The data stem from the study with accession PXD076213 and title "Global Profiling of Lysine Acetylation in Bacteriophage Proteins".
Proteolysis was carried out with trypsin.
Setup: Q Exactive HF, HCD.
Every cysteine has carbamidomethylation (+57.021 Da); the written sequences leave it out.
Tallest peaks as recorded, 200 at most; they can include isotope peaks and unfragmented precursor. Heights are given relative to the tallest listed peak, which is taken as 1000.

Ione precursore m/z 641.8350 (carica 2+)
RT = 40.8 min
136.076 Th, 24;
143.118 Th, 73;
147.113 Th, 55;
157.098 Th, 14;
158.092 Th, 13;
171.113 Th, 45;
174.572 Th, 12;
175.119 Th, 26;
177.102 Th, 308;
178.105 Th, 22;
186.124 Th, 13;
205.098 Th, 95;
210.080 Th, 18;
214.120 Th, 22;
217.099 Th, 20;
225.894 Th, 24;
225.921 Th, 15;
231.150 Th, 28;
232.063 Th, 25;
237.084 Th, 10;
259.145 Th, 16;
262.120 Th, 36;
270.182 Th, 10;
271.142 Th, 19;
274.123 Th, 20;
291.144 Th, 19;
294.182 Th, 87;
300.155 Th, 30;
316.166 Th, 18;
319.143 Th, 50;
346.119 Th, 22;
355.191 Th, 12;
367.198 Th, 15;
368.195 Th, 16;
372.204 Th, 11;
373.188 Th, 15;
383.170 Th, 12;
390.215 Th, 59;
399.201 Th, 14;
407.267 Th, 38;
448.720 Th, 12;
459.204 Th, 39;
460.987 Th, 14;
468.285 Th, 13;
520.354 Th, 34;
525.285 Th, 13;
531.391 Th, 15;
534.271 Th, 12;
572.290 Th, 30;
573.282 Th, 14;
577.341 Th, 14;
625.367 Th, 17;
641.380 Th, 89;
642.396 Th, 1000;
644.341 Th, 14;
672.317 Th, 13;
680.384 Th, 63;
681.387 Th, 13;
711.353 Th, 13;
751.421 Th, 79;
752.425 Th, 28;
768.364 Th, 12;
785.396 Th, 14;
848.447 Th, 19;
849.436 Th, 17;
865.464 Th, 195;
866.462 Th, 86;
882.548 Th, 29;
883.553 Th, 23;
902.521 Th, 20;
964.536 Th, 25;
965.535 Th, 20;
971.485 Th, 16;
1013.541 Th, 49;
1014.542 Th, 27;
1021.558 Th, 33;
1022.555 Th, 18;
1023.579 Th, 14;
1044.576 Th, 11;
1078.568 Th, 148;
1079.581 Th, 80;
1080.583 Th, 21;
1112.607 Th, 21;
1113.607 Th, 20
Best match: GFGGVNACLIFK
Match probability: 0.99
Mods: only the fixed ones
Formula: C59H91N15O15S
Calculated monoisotopic mass: 1281.6540 Da
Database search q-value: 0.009
Termini: one end was not made by the enzyme
Order not shown by the fragments: G1-F2
Explained peaks: 147.113 -> y1, 157.098 -> int GV, 177.102 -> a2, 178.105 -> a2 iso1, 186.124 -> int VN-CO, 205.098 -> b2, 214.120 -> int VN, 262.120 -> b3, 271.142 -> int GVN, 274.123 -> int CL, 294.182 -> y2, 319.143 -> b4, 346.119 -> int NAC, 407.267 -> y3, 459.204 -> int NACL, 520.354 -> y4, 680.384 -> y5, 681.387 -> y5 iso1, 751.421 -> y6, 752.425 -> y6 iso1, 848.447 -> y7-NH3, 865.464 -> y7, 866.462 -> y7 iso1, 964.536 -> y8, 965.535 -> y8 iso1, 971.485 -> b10-H2O, 1021.558 -> y9, 1022.555 -> y9 iso1, 1078.568 -> y10